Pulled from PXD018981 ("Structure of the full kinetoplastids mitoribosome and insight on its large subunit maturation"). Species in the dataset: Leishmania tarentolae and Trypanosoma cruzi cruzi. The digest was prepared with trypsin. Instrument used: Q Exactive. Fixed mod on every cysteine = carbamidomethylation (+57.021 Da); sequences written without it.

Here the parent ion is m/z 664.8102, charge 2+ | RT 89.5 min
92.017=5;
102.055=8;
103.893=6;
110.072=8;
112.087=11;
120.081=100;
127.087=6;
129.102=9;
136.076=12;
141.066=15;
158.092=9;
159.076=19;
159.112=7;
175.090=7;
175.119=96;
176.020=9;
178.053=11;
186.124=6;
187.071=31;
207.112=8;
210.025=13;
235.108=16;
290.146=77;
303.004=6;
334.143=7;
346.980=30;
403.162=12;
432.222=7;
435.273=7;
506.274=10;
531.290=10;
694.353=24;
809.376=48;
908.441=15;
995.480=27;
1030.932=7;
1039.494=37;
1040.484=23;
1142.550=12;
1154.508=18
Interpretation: GEFSVDYVQER
P(correct): 0.99
PTMs: none; Calculated monoisotopic mass: 1327.6044 Da; Error: +1.1 ppm; Intensity explained: 62%; Protein: ADP-ribosylglycohydrolase (LtaPh_2826700, A0A640KKD3); Position in protein: 146-156; Precursor neutral mass: 1327.606 Da; Order not fixed by the main ion series: G1-E2, Q9-E10
Annotated peaks: 175.12 y1 | 432.22 y3 | 531.29 y4 | 694.35 y5 | 809.38 y6 | 908.44 y7 | 995.48 y8 | 1142.55 y9 | 187.07 b2 | 334.14 b3 | 1154.51 b10 | 158.09 y1-NH3 | 403.16 b4-H2O | 159.08 a2 | 207.11 int(FS-CO) | 235.11 int(FS) | 102.06 E immonium | 112.09 R-NH3 immonium | 120.08 F immonium | 136.08 Y immonium